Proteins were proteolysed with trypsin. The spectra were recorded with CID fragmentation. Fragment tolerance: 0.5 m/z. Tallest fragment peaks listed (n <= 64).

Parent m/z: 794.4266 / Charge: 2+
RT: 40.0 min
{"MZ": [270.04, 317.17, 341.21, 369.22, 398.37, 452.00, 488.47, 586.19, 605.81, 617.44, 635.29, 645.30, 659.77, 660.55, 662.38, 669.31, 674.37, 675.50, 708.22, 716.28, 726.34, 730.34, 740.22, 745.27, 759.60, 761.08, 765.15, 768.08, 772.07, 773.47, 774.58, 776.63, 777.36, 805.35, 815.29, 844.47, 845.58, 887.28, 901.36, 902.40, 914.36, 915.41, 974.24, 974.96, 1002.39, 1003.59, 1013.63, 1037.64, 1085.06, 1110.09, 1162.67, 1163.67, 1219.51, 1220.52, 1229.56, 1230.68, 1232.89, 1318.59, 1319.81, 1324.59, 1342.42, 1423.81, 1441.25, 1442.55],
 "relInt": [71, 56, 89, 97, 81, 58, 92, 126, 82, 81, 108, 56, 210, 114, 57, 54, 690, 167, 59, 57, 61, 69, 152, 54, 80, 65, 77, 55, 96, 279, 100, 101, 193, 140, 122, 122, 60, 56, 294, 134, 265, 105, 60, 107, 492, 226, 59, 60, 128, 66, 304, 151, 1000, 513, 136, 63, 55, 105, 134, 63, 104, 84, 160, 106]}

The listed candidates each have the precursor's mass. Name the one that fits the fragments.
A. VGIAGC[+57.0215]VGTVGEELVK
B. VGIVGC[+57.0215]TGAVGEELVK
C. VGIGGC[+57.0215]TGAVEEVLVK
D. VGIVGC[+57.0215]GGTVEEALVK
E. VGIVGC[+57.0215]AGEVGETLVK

Candidate B. The b and y ion matches total 16 for A, 21 for B, 11 for C, 13 for D and 13 for E.

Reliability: very high
Peak identities: 617.44 y5, 674.37 y6, 773.47 y7, 844.47 y8, 901.36 y9, 1002.39 y10, 1162.67 y11, 1219.51 y12, 1318.59 y13, 659.77 y13^2+, 270.04 b3, 369.22 b4, 586.19 b6, 815.29 b9, 914.36 b10, 1229.56 b13, 1342.42 b14, 669.31 b7-H2O, 726.34 b8-H2O, 1324.59 b14-H2O, 341.21 a4 or y3-H2O, 675.50 y6 isotope, 774.58 y7 isotope, 845.58 y8 isotope, 902.40 y9 isotope, 915.41 b10 isotope, 1163.67 y11 isotope, 1220.52 y12 isotope, 1230.68 b13 isotope